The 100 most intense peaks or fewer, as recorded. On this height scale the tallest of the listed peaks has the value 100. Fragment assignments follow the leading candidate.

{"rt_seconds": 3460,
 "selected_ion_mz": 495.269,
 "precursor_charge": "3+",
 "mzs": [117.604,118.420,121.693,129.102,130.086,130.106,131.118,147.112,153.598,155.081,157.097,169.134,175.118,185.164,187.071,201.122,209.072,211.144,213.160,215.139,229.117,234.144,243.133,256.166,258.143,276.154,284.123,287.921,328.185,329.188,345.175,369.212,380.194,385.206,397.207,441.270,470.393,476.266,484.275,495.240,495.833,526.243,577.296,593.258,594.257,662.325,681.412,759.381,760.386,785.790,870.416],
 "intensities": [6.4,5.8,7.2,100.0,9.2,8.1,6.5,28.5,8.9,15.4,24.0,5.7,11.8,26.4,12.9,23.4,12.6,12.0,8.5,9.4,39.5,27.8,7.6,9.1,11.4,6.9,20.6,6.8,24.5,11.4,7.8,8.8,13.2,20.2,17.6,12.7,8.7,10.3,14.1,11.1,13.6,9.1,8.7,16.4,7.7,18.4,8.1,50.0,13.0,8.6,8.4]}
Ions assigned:
147.112	y1
234.144	y2
476.266	y4
662.325	y6
759.381	y7
380.194	y7^2
157.097	b2
256.166	b3
385.206	b4
484.275	b5
130.086	y1-17
345.175	y3-18
870.416	y8-17
129.102	a2
155.081	internal PG
185.164	internal VI-28
187.071	internal GE
201.122	internal VE-28
213.160	internal VI
215.139	internal EL-28
229.117	internal VE
243.133	internal EL
284.123	internal PGE
328.185	internal VVE
397.207	internal PGEL
441.270	internal VEVI
130.106	a2+i
329.188	internal VVE+i
760.386	y7+i
Interpretation: GVVEVIQPGELESK
Conf.: 99%
Modified residues: none
Intensity explained: 74%
Backbone bonds with an ion: 9 of 13
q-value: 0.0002
Protein: Tyrosine--tRNA ligase (tyrS, A0A0K2GCB0)
Protein positions: 14-27
Taxon: Nitrospira moscoviensis
Stretches of unproven order: G1-V2, I6-Q7, G9-E10, L11-E12

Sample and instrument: The origin of the sample is Nitrospira moscoviensis. Sample details: run type: fraction series; strain: M-1; genome: NZ_CP011801.1; material: cells; medium: NOB mineral salts medium with nitrite; setting: membrane bioreactor, steady state; extract: soluble protein fraction, high pH reversed-phase fractionated; fraction: high pH fraction 2. Digest: trypsin. Spectrometer: Q Exactive.